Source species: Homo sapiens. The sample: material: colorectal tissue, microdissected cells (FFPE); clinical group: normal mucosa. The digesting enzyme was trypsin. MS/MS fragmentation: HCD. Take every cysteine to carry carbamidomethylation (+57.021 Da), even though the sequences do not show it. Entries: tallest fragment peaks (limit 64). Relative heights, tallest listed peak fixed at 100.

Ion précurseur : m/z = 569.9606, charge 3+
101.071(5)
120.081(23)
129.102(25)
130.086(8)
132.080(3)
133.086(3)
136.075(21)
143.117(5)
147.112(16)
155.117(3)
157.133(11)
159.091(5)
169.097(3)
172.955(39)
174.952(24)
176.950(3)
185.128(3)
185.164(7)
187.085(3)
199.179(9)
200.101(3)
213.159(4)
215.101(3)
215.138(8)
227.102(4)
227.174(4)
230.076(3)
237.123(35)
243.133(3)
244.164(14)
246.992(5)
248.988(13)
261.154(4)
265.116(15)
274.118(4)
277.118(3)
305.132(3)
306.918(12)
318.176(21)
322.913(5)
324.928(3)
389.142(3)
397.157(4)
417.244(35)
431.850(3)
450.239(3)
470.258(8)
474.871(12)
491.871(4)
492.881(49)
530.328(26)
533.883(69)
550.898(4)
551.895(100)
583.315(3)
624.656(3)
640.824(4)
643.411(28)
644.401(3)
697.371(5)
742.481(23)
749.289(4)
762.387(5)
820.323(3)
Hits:
1. TYSWDNAQVILVGNK, 0.60
2. TYSWDNAQVLLVGNK, 0.35
I/L variants: identical fragment masses.
Precursor neutral mass: 1706.860 Da
Assigned peaks (best match): y(1) at 147.112, y(2) at 261.154, y(3) at 318.176, y(4) at 417.244, y(5) at 530.328, y(6) at 643.411, y(7) at 742.481, b(2) at 265.116, y(1)-H2O at 129.102, y(1)-NH3 at 130.086, b(6)-H2O at 749.289, b(7)-H2O at 820.323, a(2) at 237.123, SWD internal at 389.142, imm. Q at 101.071, imm. Y at 136.075, imm. W at 159.091